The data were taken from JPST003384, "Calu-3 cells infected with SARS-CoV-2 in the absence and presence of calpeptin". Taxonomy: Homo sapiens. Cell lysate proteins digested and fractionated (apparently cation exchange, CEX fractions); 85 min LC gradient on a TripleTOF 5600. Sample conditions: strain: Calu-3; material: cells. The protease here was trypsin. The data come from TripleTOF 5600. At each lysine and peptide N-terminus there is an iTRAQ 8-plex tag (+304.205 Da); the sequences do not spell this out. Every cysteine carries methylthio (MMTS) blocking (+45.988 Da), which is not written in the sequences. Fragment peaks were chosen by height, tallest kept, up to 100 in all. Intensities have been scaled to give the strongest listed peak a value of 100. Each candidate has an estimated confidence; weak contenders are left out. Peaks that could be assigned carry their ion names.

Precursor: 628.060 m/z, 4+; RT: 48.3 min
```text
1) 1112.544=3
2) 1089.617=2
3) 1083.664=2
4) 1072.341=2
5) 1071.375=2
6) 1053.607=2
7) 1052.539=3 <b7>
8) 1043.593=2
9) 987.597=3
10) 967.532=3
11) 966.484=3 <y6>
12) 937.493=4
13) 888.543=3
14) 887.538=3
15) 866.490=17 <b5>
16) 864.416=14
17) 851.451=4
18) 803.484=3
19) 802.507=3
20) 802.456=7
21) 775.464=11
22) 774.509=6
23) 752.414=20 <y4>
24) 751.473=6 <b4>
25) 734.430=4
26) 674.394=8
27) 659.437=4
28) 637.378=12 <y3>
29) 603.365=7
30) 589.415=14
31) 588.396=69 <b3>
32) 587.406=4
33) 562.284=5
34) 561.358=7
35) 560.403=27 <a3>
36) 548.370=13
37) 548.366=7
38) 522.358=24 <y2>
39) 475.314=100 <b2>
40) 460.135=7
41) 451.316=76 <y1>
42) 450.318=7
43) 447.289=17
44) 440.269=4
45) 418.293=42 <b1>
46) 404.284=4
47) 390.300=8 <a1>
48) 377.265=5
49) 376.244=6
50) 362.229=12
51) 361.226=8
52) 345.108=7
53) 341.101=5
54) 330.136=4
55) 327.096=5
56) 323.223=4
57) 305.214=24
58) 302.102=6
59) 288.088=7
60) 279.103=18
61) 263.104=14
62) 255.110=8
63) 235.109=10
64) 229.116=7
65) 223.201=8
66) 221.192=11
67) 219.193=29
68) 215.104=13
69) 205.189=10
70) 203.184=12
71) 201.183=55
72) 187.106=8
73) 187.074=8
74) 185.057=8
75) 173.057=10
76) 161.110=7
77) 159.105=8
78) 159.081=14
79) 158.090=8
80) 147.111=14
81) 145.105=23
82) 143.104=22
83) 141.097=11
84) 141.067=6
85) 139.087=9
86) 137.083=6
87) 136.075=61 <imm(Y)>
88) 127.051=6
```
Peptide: LGIYDADGDGDFDVDDAK
Reliability: high, 99%
Not ruled out: nothing close
Molecular formula: C95[13C]14H165N25[15N]2O40
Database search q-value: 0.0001
Source protein: Aspartyl/asparaginyl beta-hydroxylase (ASPH, Q12797)